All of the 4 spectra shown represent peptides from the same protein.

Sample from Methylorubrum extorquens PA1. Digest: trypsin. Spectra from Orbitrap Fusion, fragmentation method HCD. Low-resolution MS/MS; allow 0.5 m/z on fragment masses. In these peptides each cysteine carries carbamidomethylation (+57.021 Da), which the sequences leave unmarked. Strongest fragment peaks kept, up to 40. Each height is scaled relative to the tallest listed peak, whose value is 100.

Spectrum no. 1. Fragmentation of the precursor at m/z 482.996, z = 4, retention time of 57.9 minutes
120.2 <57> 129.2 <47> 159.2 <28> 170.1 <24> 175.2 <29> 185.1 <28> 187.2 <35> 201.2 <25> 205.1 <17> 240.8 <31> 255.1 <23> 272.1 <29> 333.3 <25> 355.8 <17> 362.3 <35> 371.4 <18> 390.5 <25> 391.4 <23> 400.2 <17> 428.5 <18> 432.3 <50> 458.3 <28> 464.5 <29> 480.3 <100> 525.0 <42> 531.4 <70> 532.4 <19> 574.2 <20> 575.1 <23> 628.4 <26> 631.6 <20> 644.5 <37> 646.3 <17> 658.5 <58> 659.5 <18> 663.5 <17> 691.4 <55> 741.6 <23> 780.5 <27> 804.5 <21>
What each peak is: immonium F = 120.2, y1 = 175.2, y4++ = 240.8, y7++ = 362.3, b4 = 428.5, y9++ = 464.5, y4 = 480.3, b6-H2O = 628.4, b6 = 646.3, y8 = 780.5
Peptide call: GKELFAQDLFGGADPAHR
Match probability: 0.99

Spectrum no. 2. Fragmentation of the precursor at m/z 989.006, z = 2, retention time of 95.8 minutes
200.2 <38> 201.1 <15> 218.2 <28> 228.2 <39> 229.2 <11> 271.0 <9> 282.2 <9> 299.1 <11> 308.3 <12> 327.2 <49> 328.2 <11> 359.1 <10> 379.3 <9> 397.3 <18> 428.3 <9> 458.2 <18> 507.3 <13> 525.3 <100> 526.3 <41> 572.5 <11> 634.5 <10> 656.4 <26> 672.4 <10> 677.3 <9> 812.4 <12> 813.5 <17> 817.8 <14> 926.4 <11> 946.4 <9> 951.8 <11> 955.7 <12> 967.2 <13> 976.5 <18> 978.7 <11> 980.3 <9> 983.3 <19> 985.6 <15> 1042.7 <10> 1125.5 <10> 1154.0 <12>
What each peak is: a2 or y2-H2O = 200.2, y2 = 218.2, b2 = 228.2, b3 = 327.2, y4 = 428.3, b4 = 458.2, y5-H2O = 507.3, y5 = 525.3, y5 iso1 = 526.3, y6 = 656.4, b6 = 672.4, y8 = 812.4, precursor-H2O++ = 980.3
Peptide call: NIVMLTCDAFGVMPPIAK
Match probability: 0.99

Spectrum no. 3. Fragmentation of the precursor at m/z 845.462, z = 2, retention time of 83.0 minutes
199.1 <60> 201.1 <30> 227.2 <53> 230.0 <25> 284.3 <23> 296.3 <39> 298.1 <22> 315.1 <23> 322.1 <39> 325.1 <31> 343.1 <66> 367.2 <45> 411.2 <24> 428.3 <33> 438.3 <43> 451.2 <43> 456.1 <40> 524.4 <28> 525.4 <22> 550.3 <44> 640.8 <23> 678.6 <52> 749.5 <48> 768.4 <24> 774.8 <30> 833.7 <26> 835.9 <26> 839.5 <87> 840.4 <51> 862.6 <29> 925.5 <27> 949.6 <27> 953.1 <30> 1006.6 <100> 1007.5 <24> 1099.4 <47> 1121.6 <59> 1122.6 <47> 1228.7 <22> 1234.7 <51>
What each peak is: a2 = 199.1, b2 = 227.2, b3-H2O = 296.3, y2 = 322.1, b4-H2O = 367.2, a5 = 428.3, b5-H2O = 438.3, y3 = 451.2, y4 = 550.3, y6 = 749.5, y7 = 862.6, y8 = 949.6, y9 = 1006.6, y9 iso1 = 1007.5, y10 = 1121.6, y10 iso1 = 1122.6, y11 = 1234.7
Peptide call: LLSAALDGSLAQVEFR
Match probability: 0.99

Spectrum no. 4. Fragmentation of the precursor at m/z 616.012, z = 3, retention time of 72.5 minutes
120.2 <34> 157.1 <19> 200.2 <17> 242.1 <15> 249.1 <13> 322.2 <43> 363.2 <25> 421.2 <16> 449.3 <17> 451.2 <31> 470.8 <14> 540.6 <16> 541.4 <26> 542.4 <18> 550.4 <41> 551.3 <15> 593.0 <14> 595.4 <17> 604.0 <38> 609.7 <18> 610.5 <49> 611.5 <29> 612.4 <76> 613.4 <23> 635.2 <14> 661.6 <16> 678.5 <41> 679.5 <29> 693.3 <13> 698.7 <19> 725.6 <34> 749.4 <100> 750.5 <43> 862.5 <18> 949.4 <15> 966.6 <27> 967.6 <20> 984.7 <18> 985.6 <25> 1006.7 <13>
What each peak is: immonium F = 120.2, y1-H2O = 157.1, y2 = 322.2, b7++ = 363.2, b8++ = 421.2, b9++ = 449.3, y3 = 451.2, b11-H2O++ = 540.6, b5 = 541.4, y4 = 550.4, y4 iso1 = 551.3, b6-NH3 = 595.4, b6 = 612.4, b6 iso1 = 613.4, y5 = 678.5, b14++ = 698.7, b7 = 725.6, y6 = 749.4, y6 iso1 = 750.5, y7 = 862.5, b10-H2O = 966.6, b10-H2O iso1 = 967.6, b10 = 984.7, y9 = 1006.7
Peptide call: RLLSAALDGSLAQVEFR
Match probability: 0.99

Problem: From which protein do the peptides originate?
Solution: Phosphoenolpyruvate carboxykinase (ATP) (pckA, A9W382).

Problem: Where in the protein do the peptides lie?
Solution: GKELFAQDLFGGADPAHR (104-121), NIVMLTCDAFGVMPPIAK (347-364), RLLSAALDGSLAQVEFR (452-468), LLSAALDGSLAQVEFR (453-468).

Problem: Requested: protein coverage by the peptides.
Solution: Coverage by residue: 53 of 539 (10%).